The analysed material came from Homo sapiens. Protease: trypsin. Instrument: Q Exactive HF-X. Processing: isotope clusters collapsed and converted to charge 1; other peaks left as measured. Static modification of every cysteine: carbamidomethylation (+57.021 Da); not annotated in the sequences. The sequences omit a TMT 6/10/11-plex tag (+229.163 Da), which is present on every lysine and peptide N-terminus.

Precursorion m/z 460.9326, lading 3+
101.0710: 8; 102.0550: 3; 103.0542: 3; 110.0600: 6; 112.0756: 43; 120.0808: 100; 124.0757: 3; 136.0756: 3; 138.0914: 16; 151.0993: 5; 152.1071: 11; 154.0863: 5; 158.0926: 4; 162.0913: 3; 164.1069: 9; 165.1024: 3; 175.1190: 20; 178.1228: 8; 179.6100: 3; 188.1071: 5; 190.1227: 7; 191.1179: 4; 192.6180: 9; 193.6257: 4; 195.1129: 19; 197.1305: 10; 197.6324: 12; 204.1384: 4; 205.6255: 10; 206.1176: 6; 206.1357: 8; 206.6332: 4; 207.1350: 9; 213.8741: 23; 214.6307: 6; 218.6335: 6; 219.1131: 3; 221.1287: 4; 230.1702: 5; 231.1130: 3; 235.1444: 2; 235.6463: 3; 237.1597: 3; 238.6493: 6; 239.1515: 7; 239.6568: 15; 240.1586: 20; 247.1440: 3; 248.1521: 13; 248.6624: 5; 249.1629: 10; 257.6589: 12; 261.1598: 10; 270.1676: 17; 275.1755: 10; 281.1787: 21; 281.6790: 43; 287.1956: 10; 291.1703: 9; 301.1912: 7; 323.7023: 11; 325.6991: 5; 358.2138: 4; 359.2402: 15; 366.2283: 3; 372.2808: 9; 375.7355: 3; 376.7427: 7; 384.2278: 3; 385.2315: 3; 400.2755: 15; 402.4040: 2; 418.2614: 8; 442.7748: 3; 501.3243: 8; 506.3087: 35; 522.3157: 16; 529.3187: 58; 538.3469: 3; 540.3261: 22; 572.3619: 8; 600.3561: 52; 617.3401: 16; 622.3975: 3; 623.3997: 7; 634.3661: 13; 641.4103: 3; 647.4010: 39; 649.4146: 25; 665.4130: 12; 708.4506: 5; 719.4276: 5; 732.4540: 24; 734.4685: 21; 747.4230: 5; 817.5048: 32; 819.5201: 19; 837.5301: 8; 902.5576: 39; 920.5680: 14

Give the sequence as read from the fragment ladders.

The precursor appears at m/z 460.9326 with charge 3+; its neutral mass is 1379.776 Da.

y ladder from the C-terminus, baseline water + proton = 19.018:
y1 175.1190: +156.1012 = R
y3 359.2402: +184.1212 = a gap that could be A + L/I
y4 506.3087: +147.0685 = F
y5 634.3661: +128.0574 = Q
Interval from the last y ion to the full peptide (MH+): 746.42 = a stretch that the mass alone does not identify

b series, N-terminal residue first, counted from a proton (1.007):
b2 400.2755: +399.2682 = a gap that could be A + V, or G + L/I, after taking off the terminal +229.16
b3 529.3187: +129.0432 = E
b4 600.3561: +71.0374 = A
b5 747.4230: +147.0669 = F

What the steps support is <399.2682>EAFQF<184.1212>R; they leave the rest open.

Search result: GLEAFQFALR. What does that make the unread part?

Gap 399.2682 -> [TMT6plex]-GL (399.268)
Gap 184.1212 -> AL (184.121)
The peptide's calculated mass is 1379.776 Da.

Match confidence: 99%
Interpreted peaks: 120.0808 [imm. F], 529.3187 [b3], 600.3561 [b4], 506.3087 [y4], 175.1190 [y1], 617.3401 [y5-NH3], 359.2402 [y3], 400.2755 [b2], 634.3661 [y5], 372.2808 [a2], 501.3243 [a3], 101.0710 [imm. Q], 572.3619 [a4], 230.1702 [whole tag], 747.4230 [b5], 719.4276 [a5], 158.0926 [y1-NH3], 102.0550 [imm. E]